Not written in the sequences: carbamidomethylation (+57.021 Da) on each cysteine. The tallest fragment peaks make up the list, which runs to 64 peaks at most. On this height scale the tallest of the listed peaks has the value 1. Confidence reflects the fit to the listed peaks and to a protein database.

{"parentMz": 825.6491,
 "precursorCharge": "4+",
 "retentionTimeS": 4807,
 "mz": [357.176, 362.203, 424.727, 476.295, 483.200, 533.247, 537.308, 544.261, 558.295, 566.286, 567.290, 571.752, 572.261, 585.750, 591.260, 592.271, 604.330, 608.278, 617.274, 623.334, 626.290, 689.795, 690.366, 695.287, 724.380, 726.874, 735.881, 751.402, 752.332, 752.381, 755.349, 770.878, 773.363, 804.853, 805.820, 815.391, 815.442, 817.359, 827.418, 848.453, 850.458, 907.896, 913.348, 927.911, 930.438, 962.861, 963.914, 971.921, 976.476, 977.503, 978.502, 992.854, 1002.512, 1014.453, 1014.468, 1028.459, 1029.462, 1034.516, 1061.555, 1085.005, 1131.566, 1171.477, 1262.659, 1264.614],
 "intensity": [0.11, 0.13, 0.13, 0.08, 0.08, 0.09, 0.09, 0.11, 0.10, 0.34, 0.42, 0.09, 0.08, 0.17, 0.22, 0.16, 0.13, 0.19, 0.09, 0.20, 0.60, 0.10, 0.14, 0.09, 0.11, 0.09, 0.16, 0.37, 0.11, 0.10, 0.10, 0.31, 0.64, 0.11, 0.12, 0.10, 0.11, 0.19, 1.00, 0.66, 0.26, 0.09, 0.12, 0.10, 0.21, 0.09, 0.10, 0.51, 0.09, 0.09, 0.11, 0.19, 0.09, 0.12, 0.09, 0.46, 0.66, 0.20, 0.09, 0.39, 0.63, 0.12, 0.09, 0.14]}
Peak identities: 362.203 -> y3+; 604.330 -> y5+; 751.402 -> y6+; 848.453 -> y7+; 424.727 -> y7++; 977.503 -> y8+; 1034.516 -> y9+; 1131.566 -> y10+; 566.286 -> y10++; 626.290 -> b7+; 773.363 -> b8+; 971.921 -> b17++; 1028.459 -> b18++; 1085.005 -> b19++; 608.278 -> b7-H2O+; 755.349 -> b8-H2O+; 357.176 -> internal ELN
Candidates:
* HATSGTAFPQCQFDHWALLPGEPFELNTK: highly likely
Mods: only the fixed ones; Chemical formula: C150H215N39O44S; Monoisotopic mass: 3298.5506 Da; Precursor error: +5.1 ppm; Explained intensity: 43%; Bond coverage: 11 of 28; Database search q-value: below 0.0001; Order taken from the database: H1-A7, P9-A17, E25-L26, N27-K29

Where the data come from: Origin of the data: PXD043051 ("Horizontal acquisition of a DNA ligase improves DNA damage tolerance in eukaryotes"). The sample under study is from Adineta vaga. Sample conditions: material: whole animal soluble protein extract. Enzymatic digestion was performed using trypsin. Instrument for these spectra: timsTOF Pro.